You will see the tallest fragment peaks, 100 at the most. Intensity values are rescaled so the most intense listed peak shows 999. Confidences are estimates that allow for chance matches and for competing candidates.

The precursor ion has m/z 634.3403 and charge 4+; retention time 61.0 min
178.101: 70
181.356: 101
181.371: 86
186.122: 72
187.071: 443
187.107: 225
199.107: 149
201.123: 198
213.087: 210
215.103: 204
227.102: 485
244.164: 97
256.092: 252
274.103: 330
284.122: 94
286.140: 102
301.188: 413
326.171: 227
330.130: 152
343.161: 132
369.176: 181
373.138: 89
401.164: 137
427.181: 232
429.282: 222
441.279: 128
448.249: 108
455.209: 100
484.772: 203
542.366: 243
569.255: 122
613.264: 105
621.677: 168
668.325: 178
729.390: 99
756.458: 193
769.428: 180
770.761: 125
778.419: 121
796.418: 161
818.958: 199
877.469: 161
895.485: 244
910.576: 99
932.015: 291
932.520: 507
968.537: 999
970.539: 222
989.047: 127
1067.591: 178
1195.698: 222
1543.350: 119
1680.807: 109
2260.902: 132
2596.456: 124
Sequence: ADVDASLPEVEGGVKVPDVDIKGPK
Confidence: 0.99
Calculated mass: 2533.3275 Da; Bonds covered: 14 of 24; Protein match: AHNAK nucleoprotein (Ahnak, E9Q616); Position in protein: 1462-1486; Precursor neutral mass: 2533.332 Da; Order taken from the database: A1-D2, A5-L7, P8-E9, E11-V14, P17-D18, V19-D20, P24-K25
Peak annotations: 187.071 -> b(2), 244.164 -> y(2), 256.092 -> int DAS-H2O, 274.103 -> int DAS, 286.140 -> b(3), 301.188 -> y(3), 326.171 -> int PEV, 330.130 -> int DVD, 343.161 -> int VEGG, 401.164 -> b(4), 427.181 -> int PDVD, 429.282 -> y(4), 455.209 -> int PEVE, 484.772 -> y(9)^2+, 542.366 -> y(5), 569.255 -> int PEVEGG, 621.677 -> y(18)^3+, 756.458 -> y(7), 769.428 -> y(15)^2+, 818.958 -> y(16)^2+, 932.015 -> y(18)^2+, 932.520 -> y(18)^2+ M+1, 968.537 -> y(9), 1067.591 -> y(10), 1195.698 -> y(11)

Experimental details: The origin of the sample is Mus musculus. Digestion: trypsin. For these measurements the instrument was Q Exactive.